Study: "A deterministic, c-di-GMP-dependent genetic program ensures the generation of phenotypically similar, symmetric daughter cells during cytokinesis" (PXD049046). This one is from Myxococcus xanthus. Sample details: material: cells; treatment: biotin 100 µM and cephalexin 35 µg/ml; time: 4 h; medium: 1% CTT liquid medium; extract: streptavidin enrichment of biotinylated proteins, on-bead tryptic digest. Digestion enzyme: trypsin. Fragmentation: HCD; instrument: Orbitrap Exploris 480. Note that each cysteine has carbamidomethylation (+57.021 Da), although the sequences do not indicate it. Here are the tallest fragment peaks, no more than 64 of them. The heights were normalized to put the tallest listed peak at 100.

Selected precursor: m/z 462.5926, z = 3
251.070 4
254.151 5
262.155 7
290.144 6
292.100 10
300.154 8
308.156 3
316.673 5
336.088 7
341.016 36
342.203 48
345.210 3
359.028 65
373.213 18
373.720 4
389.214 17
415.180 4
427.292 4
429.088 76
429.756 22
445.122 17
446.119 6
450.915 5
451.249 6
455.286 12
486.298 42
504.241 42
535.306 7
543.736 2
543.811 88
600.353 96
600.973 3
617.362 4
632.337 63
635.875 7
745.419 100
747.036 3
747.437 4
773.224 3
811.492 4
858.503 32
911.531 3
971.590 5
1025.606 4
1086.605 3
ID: DALDLILKDVDR
Conf.: 99%
Formula: C60H104N16O21
Explained intensity: 68%
Bonds covered: 10 of 11
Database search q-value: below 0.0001
Neutral mass: 1384.756 Da
Residues whose order the peaks leave open: D11-R12
Fragment matches:
290.14  y2
389.21  y3
504.24  y4
632.34  y5
316.67  y5++
745.42  y6
373.21  y6++
858.50  y7
429.76  y7++
971.59  y8
486.30  y8++
1086.61  y9
543.81  y9++
600.35  y10++
635.88  y11++
300.15  b3
415.18  b4
308.16  y5-NH3++
342.20  internal LDL
455.29  internal LDLI